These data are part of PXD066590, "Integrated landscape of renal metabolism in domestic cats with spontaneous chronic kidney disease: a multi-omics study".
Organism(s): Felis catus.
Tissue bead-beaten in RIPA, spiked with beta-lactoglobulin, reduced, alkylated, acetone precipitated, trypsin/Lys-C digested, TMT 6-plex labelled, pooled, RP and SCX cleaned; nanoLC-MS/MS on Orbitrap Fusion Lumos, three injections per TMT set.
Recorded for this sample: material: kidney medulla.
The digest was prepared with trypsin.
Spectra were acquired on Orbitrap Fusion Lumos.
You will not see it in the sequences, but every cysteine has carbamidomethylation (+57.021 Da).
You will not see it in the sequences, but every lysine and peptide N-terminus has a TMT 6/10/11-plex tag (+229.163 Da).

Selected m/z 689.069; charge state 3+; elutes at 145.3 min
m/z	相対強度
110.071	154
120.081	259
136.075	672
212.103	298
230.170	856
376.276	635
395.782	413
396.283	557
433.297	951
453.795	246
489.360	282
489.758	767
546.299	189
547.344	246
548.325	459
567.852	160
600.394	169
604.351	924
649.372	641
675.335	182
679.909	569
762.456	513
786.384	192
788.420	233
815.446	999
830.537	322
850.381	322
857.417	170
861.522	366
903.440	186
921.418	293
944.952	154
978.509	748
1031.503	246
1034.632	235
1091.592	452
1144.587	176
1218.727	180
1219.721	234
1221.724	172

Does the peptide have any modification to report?
No, nothing to report.

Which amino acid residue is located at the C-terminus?
Lysine, symbol K.

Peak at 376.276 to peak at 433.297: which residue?
The distance between the peaks is 57.021, which fits the residue mass of glycine (G), 57.021.

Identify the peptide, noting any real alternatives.
TSSVPNYLIVLTDGK (confidence 99%)

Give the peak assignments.
136.075 [immonium Y]; 212.103 [int. PN]; 230.170 [intact tag]; 376.276 [y1]; 433.297 [y2]; 548.325 [y3]; 604.351 [b4]; 649.372 [y4]; 762.456 [y5]; 815.446 [b6]; 861.522 [y6]; 978.509 [b7]; 1091.592 [b8]